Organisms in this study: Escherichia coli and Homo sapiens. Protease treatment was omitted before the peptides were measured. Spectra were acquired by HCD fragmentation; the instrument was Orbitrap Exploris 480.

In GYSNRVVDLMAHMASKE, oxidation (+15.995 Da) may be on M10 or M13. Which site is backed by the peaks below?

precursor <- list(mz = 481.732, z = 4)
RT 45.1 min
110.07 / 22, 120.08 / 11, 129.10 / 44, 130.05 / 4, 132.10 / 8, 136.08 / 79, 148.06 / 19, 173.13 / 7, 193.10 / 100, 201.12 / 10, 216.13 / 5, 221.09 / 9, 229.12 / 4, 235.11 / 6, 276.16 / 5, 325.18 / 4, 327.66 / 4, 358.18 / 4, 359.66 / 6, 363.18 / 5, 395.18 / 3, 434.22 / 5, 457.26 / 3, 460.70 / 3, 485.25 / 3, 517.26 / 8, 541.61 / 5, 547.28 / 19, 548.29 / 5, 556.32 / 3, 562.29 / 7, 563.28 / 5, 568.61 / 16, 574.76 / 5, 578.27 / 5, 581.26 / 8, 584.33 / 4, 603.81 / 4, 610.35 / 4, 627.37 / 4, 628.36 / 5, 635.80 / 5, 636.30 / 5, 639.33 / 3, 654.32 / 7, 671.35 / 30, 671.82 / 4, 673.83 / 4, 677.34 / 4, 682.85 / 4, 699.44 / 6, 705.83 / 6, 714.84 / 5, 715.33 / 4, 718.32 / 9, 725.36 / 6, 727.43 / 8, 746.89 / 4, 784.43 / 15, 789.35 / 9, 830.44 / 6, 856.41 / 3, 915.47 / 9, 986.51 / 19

The ion evidence from y5 at 581.26, y6 at 718.32 and y7 at 789.35 matches a modified M13 and not a modification on M10. The residue carrying it is M13: GYSNRVVDLMAHM[+15.9949]ASKE.

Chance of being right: 0.99
Fragment assignments:
m/z 193.10: a2
m/z 136.08: immonium Y
m/z 110.07: immonium H
m/z 148.06: y1
m/z 986.51: b9-H2O
m/z 568.61: y15^3
m/z 201.12: int. DL-CO
m/z 221.09: b2
m/z 718.32: y6
m/z 789.35: y7
m/z 581.26: y5
m/z 654.32: y6-CH4SO
m/z 725.36: y7-CH4SO
m/z 359.66: y6^2
m/z 276.16: y2
m/z 434.22: y4
m/z 216.13: int. SK
m/z 574.76: y10^2
m/z 578.27: b5
m/z 363.18: y3
m/z 130.05: y1-H2O
m/z 358.18: int. SNR
m/z 229.12: int. DL
m/z 677.34: b6
m/z 673.83: y12^2
m/z 327.66: y6-CH4SO^2
m/z 603.81: b11^2
m/z 395.18: y7^2
m/z 460.70: y8^2